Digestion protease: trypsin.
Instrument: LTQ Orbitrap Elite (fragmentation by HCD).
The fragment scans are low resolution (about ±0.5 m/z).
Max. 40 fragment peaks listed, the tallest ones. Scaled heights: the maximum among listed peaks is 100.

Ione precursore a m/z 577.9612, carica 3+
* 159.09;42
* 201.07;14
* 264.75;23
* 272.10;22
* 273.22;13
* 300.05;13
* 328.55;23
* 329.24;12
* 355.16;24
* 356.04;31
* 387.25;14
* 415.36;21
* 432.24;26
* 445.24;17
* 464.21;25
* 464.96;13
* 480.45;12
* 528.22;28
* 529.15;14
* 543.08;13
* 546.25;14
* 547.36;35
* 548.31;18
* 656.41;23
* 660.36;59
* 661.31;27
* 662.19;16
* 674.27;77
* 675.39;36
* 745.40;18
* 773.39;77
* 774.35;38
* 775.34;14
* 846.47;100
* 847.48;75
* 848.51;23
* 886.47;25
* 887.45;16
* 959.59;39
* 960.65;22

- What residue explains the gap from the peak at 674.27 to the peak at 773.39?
  The residue matching the gap of 99.12 is valine (V), residue mass 99.07.

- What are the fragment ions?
  432.24	y4
547.36	y5
660.36	y6
846.47	y7
959.59	y8
480.45	y8(2+)
445.24	b4
546.25	b5
674.27	b6
773.39	b7
387.25	b7(2+)
886.47	b8
528.22	b5-H2O
745.40	y13-H2O(2+) or a7
159.09	Imm-W
661.31	y6 iso1
675.39	b6 iso1
774.35	b7 iso1
887.45	b8 iso1
960.65	y8 iso1

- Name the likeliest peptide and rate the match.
  HSGYTQVLWLDGVEK, probability 0.99

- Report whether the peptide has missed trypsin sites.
  None were missed.

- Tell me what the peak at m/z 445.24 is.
  Identity of m/z 445.24: b4 - the first 4 residues (HSGY), charge 1+.

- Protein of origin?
  Branched-chain-amino-acid aminotransferase (Ccel_1877, B8I382, Ruminiclostridium cellulolyticum), residues 213 to 227.